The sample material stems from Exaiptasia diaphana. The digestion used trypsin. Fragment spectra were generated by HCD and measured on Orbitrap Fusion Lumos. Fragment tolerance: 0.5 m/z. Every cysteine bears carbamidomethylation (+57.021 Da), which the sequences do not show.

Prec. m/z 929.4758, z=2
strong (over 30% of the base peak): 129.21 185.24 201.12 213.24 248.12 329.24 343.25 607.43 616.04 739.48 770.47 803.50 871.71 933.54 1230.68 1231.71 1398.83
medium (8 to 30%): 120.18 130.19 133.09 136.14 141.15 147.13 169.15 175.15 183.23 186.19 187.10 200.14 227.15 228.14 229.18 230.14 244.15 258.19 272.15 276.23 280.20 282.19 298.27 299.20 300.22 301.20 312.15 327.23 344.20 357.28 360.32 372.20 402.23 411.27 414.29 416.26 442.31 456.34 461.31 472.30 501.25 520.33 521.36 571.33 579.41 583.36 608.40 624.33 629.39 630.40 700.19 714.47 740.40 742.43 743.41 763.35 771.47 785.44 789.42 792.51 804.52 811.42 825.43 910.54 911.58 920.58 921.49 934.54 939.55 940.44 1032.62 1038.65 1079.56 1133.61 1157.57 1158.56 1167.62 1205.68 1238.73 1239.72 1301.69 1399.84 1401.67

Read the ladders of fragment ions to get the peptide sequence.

The precursor appears at m/z 929.4758 with charge 2+; its neutral mass is 1856.937 Da.

The y series goes from the C-terminus, and its starting value is water plus a proton (19.018):
y1 147.13: +128.11 = K/Q
y2 248.12: +100.99 = T
y3 411.27: +163.15 = Y
y5 607.43: +196.16 = maybe P + V; order not shown
y6 770.47: +163.04 = Y
y7 933.54: +163.07 = Y
y8 1032.62: +99.08 = V
y9 1133.61: +100.99 = T
y10 1230.68: +97.07 = P
y11 1301.69: +71.01 = A
y12 1398.83: +97.14 = P
Taking the last y ion from MH+ leaves 459.11 = a gap of unknown composition

b series, read from the N-terminus, starting from a proton (1.007):
b2 213.24: +212.23 = maybe D + P, or L/I + V; order not shown
b3 300.22: +86.98 = S

The complement of y 1398.83 lies 159.90 from b 300.22: C(+57.02)

Together the steps give {212.23}SCPAPTVYY{196.16}YT(K/Q), with each open stretch written as its mass.

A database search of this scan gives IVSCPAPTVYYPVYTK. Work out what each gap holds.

IV weighs 212.152, for the gap of 212.23.
PV weighs 196.121, for the gap of 196.16.
Peptide mass: 1856.938 Da (calculated).

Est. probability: 0.99
Peak identities: 129.21 [y1-H2O+], 136.14 [immonium Y], 147.13 [y1+], 185.24 [a2+], 213.24 [b2+], 248.12 [y2+], 282.19 [b3-H2O+], 300.22 [b3+], 411.27 [y3+], 442.31 [b4-H2O+], 607.43 [y5+], 608.40 [y5+ isotope], 616.04 [y10++], 770.47 [y6+], 771.47 [y6+ isotope], 920.58 [precursor-H2O++], 933.54 [y7+], 934.54 [y7+ isotope], 1032.62 [y8+], 1133.61 [y9+], 1230.68 [y10+], 1231.71 [y10+ isotope], 1301.69 [y11+], 1398.83 [y12+], 1399.84 [y12+ isotope]